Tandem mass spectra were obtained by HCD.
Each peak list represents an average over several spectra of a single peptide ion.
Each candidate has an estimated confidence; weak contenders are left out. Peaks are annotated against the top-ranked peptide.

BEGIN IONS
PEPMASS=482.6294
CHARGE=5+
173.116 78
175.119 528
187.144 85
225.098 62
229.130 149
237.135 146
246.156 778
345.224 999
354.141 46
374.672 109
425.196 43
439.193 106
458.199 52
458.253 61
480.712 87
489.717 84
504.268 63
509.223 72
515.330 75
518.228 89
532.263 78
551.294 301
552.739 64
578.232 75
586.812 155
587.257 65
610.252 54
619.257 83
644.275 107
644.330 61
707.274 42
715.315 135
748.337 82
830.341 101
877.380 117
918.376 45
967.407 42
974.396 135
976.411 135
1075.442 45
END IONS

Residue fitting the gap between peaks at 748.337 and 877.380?
The difference is 129.043, which corresponds to glutamate (E), residue mass 129.043.

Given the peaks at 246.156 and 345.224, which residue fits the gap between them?
Taking the difference yields 99.068, in agreement with valine (V), residue mass 99.068.

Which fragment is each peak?
175.119 = y1, 246.156 = y2, 345.224 = y3, 173.116 = y3^2, 515.330 = y5, 458.253 = y8^2, 551.294 = y9^2, 586.812 = y10^2, 644.330 = y11^2, 532.263 = b5, 748.337 = b7, 374.672 = b7^2, 877.380 = b8, 439.193 = b8^2, 489.717 = b9^2, 518.228 = b10^2, 619.257 = b12^2, 976.411 = b18^2, 229.130 = y2-NH3, 480.712 = b9-H2O^2, 509.223 = b10-H2O^2, 552.739 = b11-H2O^2, 610.252 = b12-H2O^2, 967.407 = b18-H2O^2, 504.268 = a5, 225.098 = int. SH, 354.141 = int. HTD, 458.199 = int. REDG, 587.257 = int. WRED

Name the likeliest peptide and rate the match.
GISHHTDETGSDAWREDGLVAR
Estimated confidence: confident, 99%

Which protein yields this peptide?
Delta-aminolevulinic acid dehydratase (hemB, P0ACB2), residues 80 to 101.

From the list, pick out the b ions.
b5, b7, b8, b9, b10, b12 and b18.

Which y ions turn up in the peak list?
y1, y2, y3, y5, y8, y9, y10 and y11.